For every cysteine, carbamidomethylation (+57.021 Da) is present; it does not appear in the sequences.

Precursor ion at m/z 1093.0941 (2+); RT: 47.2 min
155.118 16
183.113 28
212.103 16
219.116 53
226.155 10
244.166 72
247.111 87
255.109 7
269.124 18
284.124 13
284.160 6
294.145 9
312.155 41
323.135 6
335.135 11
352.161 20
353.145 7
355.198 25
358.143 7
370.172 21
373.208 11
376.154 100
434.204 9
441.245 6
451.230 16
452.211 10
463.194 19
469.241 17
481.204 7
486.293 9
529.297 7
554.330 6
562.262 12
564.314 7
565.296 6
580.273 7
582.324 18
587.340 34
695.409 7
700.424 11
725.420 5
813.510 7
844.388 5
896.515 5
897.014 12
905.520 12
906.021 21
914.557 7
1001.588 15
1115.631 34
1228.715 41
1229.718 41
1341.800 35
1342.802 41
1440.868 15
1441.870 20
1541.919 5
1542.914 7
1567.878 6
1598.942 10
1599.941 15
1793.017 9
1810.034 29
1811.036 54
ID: M[Oxidation]VEPNGTVILNSTLITLEPK [0.99]
Molecular formula: C96H165N23O32S
Error: +1.1 ppm
Bonds covered: 16 of 19
Organism: Coprothermobacter proteolyticus
Precursor neutral mass: 2184.174 Da
Order not fixed by the main ion series: M1-V2, P4-N5, P19-K20
Fragment annotation:
244.166,y2
373.208,y3
486.293,y4
587.340,y5
700.424,y6
813.510,y7
914.557,y8
1001.588,y9
1115.631,y10
1228.715,y11
1341.800,y12
1440.868,y13
1541.919,y14
1598.942,y15
1810.034,y17
905.520,y17^2
247.111,b2
376.154,b3
844.388,b8
226.155,y2-H2O
355.198,y3-H2O
1793.017,y17-NH3
896.515,y17-H2O^2
897.014,y17-NH3^2
183.113,b2-CH4SO
312.155,b3-CH4SO
358.143,b3-H2O
580.273,b6-CH4SO
219.116,a2
212.103,int(PN)
269.124,int(PNG)
370.172,int(PNGT)
469.241,int(PNGTV)
582.324,int(PNGTVI)
906.021,y17^2 iso1
1229.718,y11 iso1
1342.802,y12 iso1
1441.870,y13 iso1
1542.914,y14 iso1
1599.941,y15 iso1
1811.036,y17 iso1

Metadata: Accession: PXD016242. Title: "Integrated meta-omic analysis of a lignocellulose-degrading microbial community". Sample conditions: organism: SEM1b microbial consortium (Ruminiclostridium thermocellum, Coprothermobacter proteolyticus, Methanothermobacter thermautotrophicus and others); material: cells from culture; medium: spruce cellulose medium; time: 13 h. Protease: trypsin. MS instrument: Q Exactive | fragmentation: HCD.